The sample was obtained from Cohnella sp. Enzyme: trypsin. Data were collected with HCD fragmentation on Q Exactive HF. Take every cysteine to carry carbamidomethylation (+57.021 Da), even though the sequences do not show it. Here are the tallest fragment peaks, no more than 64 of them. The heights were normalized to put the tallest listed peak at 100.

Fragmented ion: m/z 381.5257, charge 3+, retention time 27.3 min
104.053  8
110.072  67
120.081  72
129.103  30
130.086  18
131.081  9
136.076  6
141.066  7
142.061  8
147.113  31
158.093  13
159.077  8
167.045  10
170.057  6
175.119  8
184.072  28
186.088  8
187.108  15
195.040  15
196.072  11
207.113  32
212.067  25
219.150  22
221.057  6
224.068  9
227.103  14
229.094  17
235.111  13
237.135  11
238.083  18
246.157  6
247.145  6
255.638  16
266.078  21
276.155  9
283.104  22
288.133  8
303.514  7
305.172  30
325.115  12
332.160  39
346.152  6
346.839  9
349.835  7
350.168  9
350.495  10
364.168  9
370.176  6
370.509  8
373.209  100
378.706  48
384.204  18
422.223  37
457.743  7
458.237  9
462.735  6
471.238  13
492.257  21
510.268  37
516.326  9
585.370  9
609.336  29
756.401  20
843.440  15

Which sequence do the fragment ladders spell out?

The neutral mass of the precursor (m/z 381.5257, 3+) is 1141.555 Da.

For the y series, read from the C-terminus and start from water plus a proton (19.018):
y1 147.113: +128.095 = K
y2 276.155: +129.042 = E
y3 373.209: +97.054 = P
y4 510.268: +137.059 = H
y5 609.336: +99.068 = V
y6 756.401: +147.065 = F
y7 843.440: +87.039 = S
Going from the last y ion to the whole peptide (MH+): 299.12 = a gap (residues unknown)

The steps fix [299.12]SFVHPEK, where a mass stands for residues that they leave open.

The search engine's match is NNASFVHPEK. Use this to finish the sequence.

299.12 = NNA (calculated 299.123)
The whole peptide comes to 1141.552 Da, against 1141.555 measured.

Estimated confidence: 0.99
Fragment ions: 147.113 y(1) +K, 276.155 y(2) +E, 373.209 y(3) +P, 187.108 y(3) 2+, 510.268 y(4) +H, 255.638 y(4) 2+, 609.336 y(5) +V, 305.172 y(5) 2+, 756.401 y(6) +F, 378.706 y(6) 2+, 843.440 y(7) +S, 422.223 y(7) 2+, 457.743 y(8) 2+ +A, 229.094 b(2) +NN, 129.103 y(1)-H2O, 130.086 y(1)-NH3, 492.257 y(4)-H2O, 212.067 b(2)-NH3, 283.104 b(3)-NH3, 131.081 internal AS-CO, 141.066 internal AS-H2O, 158.093 internal NA-CO, 159.077 internal AS, 186.088 internal NA, 219.150 internal FV-CO, 227.103 internal PE, 237.135 internal VH, 247.145 internal FV, 384.204 internal FVH, 471.238 internal SFVH, 110.072 imm(H), 120.081 imm(F)